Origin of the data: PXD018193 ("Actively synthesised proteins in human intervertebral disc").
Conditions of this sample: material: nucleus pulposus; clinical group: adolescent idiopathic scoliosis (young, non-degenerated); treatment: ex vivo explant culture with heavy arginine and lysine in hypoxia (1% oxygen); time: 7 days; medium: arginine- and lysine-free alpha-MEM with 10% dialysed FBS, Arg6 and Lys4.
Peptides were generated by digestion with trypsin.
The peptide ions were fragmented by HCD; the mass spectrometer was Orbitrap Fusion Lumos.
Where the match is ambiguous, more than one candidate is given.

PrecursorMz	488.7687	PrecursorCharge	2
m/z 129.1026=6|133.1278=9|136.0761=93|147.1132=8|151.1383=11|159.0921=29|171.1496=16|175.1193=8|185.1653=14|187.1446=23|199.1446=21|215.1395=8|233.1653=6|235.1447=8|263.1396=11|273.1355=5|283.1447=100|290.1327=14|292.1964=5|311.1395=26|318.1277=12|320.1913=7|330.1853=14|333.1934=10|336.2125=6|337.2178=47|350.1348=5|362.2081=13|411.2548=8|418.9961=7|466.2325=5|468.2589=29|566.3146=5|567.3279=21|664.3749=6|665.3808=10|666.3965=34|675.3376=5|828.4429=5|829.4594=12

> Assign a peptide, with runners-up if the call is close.
FYVVMWK(+4)
Match confidence: 99%

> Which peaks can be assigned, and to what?
133.13 is y1-H2O; 136.08 is imm(Y); 151.14 is y1; 159.09 is imm(W); 171.15 is internal VV-CO; 199.14 is internal VV; 235.14 is internal YV-CO; 263.14 is internal YV; 283.14 is a2; 290.13 is internal MW-CO; 311.14 is b2; 318.13 is internal MW; 320.19 is y2-NH3; 330.19 is internal VVM; 337.22 is y2; 362.21 is internal YVV; 468.26 is y3; 567.33 is y4; 666.40 is y5; 829.46 is y6

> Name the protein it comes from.
Thrombospondin-1 (THBS1, P07996), residues 1035 to 1041 (shared; other genes: 4).

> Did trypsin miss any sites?
Zero.